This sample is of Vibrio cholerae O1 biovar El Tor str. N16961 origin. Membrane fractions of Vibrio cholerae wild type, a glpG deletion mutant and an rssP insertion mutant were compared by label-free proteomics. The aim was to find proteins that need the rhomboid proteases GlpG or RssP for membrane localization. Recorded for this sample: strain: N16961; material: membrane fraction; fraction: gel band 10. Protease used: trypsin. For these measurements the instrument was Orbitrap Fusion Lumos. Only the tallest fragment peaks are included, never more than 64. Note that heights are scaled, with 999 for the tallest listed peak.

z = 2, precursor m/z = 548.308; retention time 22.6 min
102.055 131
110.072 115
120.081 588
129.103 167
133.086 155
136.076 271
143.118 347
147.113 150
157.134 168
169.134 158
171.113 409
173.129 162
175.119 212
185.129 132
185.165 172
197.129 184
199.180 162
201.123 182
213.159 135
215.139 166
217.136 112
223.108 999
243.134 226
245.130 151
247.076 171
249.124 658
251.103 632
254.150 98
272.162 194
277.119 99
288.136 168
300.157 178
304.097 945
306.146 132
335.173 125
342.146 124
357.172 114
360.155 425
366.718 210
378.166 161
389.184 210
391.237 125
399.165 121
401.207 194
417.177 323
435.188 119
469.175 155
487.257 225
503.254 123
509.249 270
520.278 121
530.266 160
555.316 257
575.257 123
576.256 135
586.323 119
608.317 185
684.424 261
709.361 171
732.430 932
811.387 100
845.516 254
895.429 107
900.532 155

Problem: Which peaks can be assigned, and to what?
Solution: 147.113 -> y1 +K | 732.430 -> y6 | 366.718 -> y6^2 | 845.516 -> y7 +L | 251.103 -> b2 +SY | 129.103 -> y1-18 | 223.108 -> a2 | 487.257 -> internal-PFIE | 586.323 -> internal-PFIEV | 102.055 -> imm E | 120.081 -> imm F | 136.076 -> imm Y

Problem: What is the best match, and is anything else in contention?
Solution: SYLPFIEVK (99%)